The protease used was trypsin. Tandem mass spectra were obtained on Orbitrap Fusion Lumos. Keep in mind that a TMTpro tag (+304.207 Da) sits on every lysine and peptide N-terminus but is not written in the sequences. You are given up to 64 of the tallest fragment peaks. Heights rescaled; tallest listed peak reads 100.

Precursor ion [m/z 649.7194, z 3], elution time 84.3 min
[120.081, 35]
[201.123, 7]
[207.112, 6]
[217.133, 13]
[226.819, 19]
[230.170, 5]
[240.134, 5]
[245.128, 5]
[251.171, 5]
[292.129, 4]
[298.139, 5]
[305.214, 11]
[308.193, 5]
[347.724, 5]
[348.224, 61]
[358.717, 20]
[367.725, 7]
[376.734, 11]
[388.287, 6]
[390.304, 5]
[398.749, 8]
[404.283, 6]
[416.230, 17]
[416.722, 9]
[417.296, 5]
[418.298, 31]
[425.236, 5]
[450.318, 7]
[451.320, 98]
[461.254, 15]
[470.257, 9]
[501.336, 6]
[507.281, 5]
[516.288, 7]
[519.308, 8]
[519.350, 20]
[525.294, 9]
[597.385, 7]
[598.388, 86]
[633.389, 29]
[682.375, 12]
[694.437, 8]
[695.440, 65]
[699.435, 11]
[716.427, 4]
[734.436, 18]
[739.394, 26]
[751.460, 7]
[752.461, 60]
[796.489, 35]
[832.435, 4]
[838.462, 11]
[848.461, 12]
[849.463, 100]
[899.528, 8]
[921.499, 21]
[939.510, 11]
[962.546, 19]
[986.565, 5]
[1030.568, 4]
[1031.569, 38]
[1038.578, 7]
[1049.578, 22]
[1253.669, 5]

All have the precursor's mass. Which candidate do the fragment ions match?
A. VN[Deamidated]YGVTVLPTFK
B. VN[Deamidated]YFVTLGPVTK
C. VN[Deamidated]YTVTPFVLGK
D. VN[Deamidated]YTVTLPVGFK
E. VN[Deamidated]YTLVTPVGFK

Option A. Number of matched b and y ions: 13 for A, 5 for B, 5 for C, 6 for D and 6 for E.

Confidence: 99%
Fragment ions: imm. F = 120.08; whole tag = 305.21; y4²⁺ = 398.75; b1 = 404.28; y1 = 451.32; b2 = 519.31; y2 = 598.39; y9²⁺ = 633.39; b3 = 682.38; y3 = 699.44; b4 = 739.39; y4 = 796.49; b5 = 838.46; b6-H2O = 921.50; b6 = 939.51; b7 = 1038.58